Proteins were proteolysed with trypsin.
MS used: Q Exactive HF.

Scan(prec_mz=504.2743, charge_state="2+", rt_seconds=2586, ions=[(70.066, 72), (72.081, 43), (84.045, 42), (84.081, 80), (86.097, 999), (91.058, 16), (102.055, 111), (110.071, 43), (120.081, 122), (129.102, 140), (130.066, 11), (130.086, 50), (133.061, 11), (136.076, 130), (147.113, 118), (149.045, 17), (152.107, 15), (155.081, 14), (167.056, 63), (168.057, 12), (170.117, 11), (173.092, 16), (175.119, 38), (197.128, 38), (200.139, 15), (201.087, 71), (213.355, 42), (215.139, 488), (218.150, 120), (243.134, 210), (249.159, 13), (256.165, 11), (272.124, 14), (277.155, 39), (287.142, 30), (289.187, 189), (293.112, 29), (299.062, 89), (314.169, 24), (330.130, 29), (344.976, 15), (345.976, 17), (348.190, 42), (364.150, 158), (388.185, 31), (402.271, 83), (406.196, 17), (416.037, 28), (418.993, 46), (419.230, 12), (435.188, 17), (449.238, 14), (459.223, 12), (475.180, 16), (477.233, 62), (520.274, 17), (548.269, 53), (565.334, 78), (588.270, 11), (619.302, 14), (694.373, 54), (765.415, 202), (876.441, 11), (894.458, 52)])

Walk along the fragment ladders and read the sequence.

The precursor is at m/z 504.2743, its charge is 2+, and its neutral mass is 1006.534 Da.

y series, reading in from the C-terminus, initial value water plus a proton (19.018):
y1 147.113: +128.095 = K
y2 218.150: +71.037 = A
y3 289.187: +71.037 = A
y4 402.271: +113.084 = L/I
y5 565.334: +163.063 = Y
y6 694.373: +129.039 = E
y7 765.415: +71.042 = A
y8 894.458: +129.043 = E
Subtracting the last y ion from MH+: 113.08 = L/I

The b series goes from the N-terminus, and its starting value is a proton (1.007):
b2 243.134: +242.127 = a gap consistent with E + L/I, or K + N
b3 314.169: +71.035 = A

LEAEYLAAK is the matched peptide, and its calculated mass is 1006.534 Da. Telling L from I takes more than these masses.

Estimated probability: 99%
Marked peaks: 86.097 L/I immonium, 215.139 a_2, 243.134 b_2, 765.415 y_7, 289.187 y_3, 364.150 int AEY, 129.102 y_1-H2O, 136.076 Y immonium, 218.150 y_2, 147.113 y_1, 102.055 E immonium, 402.271 y_4, 84.081 K-NH3 immonium, 565.334 y_5, 201.087 int EA, 477.233 int AEYL, 694.373 y_6, 894.458 y_8, 130.086 y_1-NH3, 84.045 E-H2O immonium, 348.190 int YLA, 277.155 int YL, 388.185 int EYL-H2O, 330.130 int EAE, 293.112 int EY, 314.169 b_3, 406.196 int EYL, 173.092 int EA-CO, 200.139 y_2-H2O, 249.159 int YL-CO, 419.230 int YLAA, 588.270 b_5-H2O, 876.441 y_8-H2O, 256.165 int LAA